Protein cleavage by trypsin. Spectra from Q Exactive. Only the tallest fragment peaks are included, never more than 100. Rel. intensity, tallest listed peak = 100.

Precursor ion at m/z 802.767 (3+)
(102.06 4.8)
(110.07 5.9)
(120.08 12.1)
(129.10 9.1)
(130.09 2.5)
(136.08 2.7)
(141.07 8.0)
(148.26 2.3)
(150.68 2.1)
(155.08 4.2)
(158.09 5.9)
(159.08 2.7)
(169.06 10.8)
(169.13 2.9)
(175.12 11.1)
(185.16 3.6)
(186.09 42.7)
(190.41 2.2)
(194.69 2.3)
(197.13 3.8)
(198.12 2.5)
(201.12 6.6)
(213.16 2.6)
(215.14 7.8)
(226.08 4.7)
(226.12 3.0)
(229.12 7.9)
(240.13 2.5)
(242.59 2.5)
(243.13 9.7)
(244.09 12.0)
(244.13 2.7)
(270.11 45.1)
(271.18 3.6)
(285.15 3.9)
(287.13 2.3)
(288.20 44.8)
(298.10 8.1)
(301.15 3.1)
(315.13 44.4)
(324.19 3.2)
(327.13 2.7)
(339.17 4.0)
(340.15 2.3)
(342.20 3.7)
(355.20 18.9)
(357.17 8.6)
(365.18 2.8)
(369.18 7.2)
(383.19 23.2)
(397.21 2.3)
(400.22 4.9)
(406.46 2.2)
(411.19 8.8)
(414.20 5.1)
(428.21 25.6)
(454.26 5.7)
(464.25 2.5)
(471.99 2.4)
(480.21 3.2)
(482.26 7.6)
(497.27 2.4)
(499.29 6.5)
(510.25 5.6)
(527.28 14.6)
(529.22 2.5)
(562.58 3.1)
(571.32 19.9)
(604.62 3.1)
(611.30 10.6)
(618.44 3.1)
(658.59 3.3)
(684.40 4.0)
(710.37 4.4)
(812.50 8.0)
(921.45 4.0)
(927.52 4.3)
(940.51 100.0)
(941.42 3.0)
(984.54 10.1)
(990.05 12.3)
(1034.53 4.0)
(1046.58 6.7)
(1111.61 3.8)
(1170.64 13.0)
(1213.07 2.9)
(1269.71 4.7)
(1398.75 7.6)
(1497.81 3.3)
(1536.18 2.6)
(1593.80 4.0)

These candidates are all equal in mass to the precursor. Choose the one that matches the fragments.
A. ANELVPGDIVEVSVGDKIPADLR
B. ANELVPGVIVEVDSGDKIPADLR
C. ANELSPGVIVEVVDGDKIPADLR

(A)

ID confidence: 99%
Peaks accounted for: 175.12 [y1], 288.20 [y2], 571.32 [y5], 684.40 [y6], 812.50 [y7], 927.52 [y8], 984.54 [y9], 1170.64 [y11], 1269.71 [y12], 1398.75 [y13], 940.51 [y18++], 990.05 [y19++], 1046.58 [y20++], 186.09 [b2], 315.13 [b3], 428.21 [b4], 527.28 [b5], 271.18 [y2-NH3], 169.06 [b2-NH3], 298.10 [b3-NH3], 411.19 [b4-NH3], 510.25 [b5-NH3], 158.09 [a2], 287.13 [a3], 400.22 [a4], 499.29 [a5], 155.08 [internal PG], 169.13 [internal VP-CO], 185.16 [internal LV-CO], 197.13 [internal VP], 201.12 [internal DI-CO], 213.16 [internal LV], 215.14 [internal EL-CO], 226.08 [internal NE-H2O], 229.12 [internal DI], 243.13 [internal EL], 244.09 [internal NE], 244.13 [internal DK], 270.11 [internal PGD], 301.15 [internal GDK], 324.19 [internal ELV-H2O], 339.17 [internal NEL-H2O], 342.20 [internal ELV], 357.17 [internal NEL], 369.18 [internal VPGD], 383.19 [internal PGDI], 397.21 [internal IPAD], 454.26 [internal DKIP], 482.26 [internal PGDIV], 611.30 [internal PGDIVE], 102.06 [immonium E]